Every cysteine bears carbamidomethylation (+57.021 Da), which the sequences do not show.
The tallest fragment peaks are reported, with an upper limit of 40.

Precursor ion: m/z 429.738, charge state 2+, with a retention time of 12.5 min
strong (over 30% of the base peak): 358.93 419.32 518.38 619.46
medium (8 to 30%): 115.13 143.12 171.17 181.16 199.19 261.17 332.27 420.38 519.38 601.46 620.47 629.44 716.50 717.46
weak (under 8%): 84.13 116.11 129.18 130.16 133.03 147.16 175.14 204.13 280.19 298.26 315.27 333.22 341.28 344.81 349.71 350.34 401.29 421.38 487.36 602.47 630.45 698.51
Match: AAPTVSAGGK 99%
Molecular formula: C36H63N11O13 | Monoisotopic mass: 857.4607 Da | Explained intensity: 79% | Protein match: ADP/ATP translocase (TGME49_249900, A0A125YLS6)
Marked peaks: 147.16 -> y1, 204.13 -> y2, 261.17 -> y3, 332.27 -> y4, 419.32 -> y5, 518.38 -> y6, 619.46 -> y7, 716.50 -> y8, 358.93 -> y8++, 143.12 -> b2, 341.28 -> b4, 129.18 -> y1-H2O, 315.27 -> y4-NH3, 401.29 -> y5-H2O, 601.46 -> y7-H2O, 698.51 -> y8-H2O, 115.13 -> a2, 420.38 -> y5 isotope, 519.38 -> y6 isotope, 620.47 -> y7 isotope, 717.46 -> y8 isotope

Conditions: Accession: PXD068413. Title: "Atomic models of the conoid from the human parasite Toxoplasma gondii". Taxon: Toxoplasma gondii. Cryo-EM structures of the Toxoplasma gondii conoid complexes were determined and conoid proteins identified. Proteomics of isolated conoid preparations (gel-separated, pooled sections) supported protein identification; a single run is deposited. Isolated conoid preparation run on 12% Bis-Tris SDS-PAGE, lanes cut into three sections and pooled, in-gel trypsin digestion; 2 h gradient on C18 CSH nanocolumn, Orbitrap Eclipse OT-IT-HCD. The sample was digested using trypsin. Instrument for these spectra: Orbitrap Eclipse. Low-resolution MS/MS; allow 0.5 m/z on fragment masses.